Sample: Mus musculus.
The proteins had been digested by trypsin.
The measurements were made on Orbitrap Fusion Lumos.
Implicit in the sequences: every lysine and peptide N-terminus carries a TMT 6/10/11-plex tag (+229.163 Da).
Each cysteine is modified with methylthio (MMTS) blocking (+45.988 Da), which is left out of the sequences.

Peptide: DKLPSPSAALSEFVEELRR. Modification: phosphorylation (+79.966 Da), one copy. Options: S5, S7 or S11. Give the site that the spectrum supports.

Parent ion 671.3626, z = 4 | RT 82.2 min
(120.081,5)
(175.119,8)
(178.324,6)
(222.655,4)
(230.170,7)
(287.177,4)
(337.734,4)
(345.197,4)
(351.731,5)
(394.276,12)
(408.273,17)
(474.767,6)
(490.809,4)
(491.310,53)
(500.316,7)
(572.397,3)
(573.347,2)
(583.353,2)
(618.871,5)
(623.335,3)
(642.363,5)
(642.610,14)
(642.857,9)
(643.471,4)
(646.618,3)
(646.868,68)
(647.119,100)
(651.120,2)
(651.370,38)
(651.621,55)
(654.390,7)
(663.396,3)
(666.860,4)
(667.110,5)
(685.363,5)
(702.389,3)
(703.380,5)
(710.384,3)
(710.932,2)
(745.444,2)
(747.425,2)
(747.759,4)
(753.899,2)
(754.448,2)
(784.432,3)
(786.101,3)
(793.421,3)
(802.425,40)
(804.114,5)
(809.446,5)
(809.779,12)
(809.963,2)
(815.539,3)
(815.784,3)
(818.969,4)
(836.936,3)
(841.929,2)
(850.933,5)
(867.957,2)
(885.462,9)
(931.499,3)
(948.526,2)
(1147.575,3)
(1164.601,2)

The peptide is DKLPS(ph)PSAALSEFVEELRR, with the modification on S5. There is a fit between y13++ at 753.899 and y14++ at 802.425 and S5, and none between y13++ at 753.899 and y14++ at 802.425 and S7. The ion evidence from b9++ at 703.380, y12++ at 710.384 and y14++ at 802.425 matches a modified S5 and not a modification on S11.

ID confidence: near certain, 99%
Assignments:
- 120.081: F immonium
- 175.119: y1+
- 222.655: y3++
- 230.170: intact tag
- 287.177: y4++
- 345.197: b1+
- 351.731: b2++
- 408.273: b3++
- 474.767: y7++
- 491.310: b5-H3PO4++
- 573.347: y4+
- 583.353: b7-H3PO4++
- 618.871: b8-H3PO4++
- 623.335: b7-H2O++
- 646.868: parent-H3PO4++++
- 647.119: parent-H3PO4++++ iso1
- 654.390: b9-H3PO4++
- 666.860: parent-H2O++++
- 667.110: parent-NH3++++
- 685.363: y5-NH3+
- 702.389: y5+
- 703.380: b9++
- 710.384: y12++
- 710.932: b10-H3PO4++
- 753.899: y13++
- 754.448: b11-H3PO4++
- 784.432: y6-NH3+
- 793.421: y14-H2O++
- 802.425: y14++
- 815.539: b3+
- 818.969: b12-H3PO4++
- 836.936: y15-H3PO4++
- 867.957: b12++
- 885.462: y16-H3PO4++
- 931.499: y7-NH3+
- 948.526: y7+
- 1147.575: y9-NH3+
- 1164.601: y9+